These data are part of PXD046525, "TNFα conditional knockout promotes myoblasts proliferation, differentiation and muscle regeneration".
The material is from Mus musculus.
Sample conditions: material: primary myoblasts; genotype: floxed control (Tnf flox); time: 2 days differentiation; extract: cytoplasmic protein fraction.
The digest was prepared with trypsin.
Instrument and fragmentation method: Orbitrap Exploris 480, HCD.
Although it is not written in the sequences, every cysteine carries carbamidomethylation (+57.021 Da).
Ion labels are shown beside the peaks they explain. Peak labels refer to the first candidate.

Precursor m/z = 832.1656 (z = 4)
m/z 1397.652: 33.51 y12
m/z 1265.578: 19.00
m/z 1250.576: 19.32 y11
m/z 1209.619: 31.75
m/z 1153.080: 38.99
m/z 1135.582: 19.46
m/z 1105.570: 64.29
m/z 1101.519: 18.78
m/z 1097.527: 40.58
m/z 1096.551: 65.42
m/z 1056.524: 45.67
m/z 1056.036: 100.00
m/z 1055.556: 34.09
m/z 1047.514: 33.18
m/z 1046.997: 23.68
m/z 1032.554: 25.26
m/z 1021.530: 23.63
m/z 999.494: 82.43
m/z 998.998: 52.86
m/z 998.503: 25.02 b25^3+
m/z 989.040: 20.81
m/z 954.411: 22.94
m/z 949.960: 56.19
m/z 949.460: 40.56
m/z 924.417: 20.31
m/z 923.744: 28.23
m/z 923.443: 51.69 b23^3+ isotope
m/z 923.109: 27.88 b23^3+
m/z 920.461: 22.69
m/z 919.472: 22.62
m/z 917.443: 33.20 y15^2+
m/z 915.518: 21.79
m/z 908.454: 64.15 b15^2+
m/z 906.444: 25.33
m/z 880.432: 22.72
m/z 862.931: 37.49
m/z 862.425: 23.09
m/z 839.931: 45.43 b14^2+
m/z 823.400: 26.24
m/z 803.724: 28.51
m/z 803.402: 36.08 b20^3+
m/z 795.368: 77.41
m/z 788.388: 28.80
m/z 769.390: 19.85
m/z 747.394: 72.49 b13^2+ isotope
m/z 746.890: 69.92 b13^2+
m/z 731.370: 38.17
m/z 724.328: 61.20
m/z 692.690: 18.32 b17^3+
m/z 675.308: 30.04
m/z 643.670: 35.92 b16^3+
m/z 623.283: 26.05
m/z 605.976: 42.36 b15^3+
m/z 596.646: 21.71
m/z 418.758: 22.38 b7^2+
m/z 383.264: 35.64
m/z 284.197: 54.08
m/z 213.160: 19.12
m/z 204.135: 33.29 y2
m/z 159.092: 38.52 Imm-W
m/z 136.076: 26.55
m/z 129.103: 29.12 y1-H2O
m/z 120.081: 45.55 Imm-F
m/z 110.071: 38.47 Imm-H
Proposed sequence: RRPVVVEPISDEDWHLFCGDMVEILEGK
Confidence: 90%
Precursor error: +1.9 ppm
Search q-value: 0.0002
Neutral mass: 3324.633 Da
Residues the ladder does not order: R1-E7, P8-D13, C18-D20, M21-E23, G27-K28